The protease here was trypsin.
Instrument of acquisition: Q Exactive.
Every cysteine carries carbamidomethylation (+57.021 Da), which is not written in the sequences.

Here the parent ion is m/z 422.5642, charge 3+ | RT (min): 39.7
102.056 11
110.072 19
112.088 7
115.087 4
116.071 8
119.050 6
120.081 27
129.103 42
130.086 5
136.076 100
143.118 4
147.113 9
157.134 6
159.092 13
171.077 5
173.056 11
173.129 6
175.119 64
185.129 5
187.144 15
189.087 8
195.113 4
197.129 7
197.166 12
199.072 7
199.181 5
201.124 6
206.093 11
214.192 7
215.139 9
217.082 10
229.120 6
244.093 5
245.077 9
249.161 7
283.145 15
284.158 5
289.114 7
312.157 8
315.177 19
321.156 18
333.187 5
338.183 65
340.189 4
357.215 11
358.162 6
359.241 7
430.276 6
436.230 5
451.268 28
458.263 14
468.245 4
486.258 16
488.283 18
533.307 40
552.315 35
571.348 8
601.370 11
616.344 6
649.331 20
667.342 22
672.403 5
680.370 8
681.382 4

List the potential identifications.
* KIDEIDTLYR (99%)

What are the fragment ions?
136.076 → Imm-Y
338.183 → y2
175.119 → y1
552.315 → y4
451.268 → y3
667.342 → y5
649.331 → y5-H2O
321.156 → y2-NH3
486.258 → b4
187.144 → int. TL-CO
458.263 → a4
357.215 → b3
102.056 → Imm-E
217.082 → int. DT
215.139 → int. TL
245.077 → int. DE
189.087 → int. DT-CO
199.072 → int. DT-H2O
112.088 → Imm-R-NH3
197.129 → int. TL-H2O
214.192 → a2
358.162 → int. IDE
201.124 → int. ID-CO
229.120 → int. ID
340.189 → b3-NH3
468.245 → b4-H2O